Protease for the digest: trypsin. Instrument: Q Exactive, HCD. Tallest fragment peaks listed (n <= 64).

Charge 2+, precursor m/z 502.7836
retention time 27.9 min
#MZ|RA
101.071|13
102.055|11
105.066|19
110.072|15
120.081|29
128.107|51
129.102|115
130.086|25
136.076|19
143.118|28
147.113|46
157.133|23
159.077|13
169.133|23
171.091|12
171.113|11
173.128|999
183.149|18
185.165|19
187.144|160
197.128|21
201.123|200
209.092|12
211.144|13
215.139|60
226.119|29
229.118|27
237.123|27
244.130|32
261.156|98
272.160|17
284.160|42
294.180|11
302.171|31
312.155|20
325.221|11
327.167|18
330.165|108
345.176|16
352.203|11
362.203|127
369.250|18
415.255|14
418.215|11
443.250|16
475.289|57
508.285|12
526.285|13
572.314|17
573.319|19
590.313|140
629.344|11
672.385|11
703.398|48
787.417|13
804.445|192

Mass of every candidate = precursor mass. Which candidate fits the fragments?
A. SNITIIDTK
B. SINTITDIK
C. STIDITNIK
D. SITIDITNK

D: SITIDITNK. Looking at matched b and y ions, we get 1 for A, 3 for B, 5 for C and 11 for D.

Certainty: 99%
Assigned peaks: y1-H2O+ at 129.102 | y1-NH3+ at 130.086 | y1+ at 147.113 | a2+ at 173.128 | int. IT-CO at 187.144 | int. IT-H2O at 197.128 | b2+ at 201.123 | int. IT at 215.139 | int. ID at 229.118 | y2-NH3+ at 244.130 | y2+ at 261.156 | b3-H2O+ at 284.160 | b3+ at 302.171 | int. TID-H2O at 312.155 | int. TID at 330.165 | y3-NH3+ at 345.176 | y6++ at 352.203 | y3+ at 362.203 | b4+ at 415.255 | int. ITID at 443.250 | y4+ at 475.289 | y5+ at 590.313 | y6+ at 703.398 | y7-NH3+ at 787.417 | y7+ at 804.445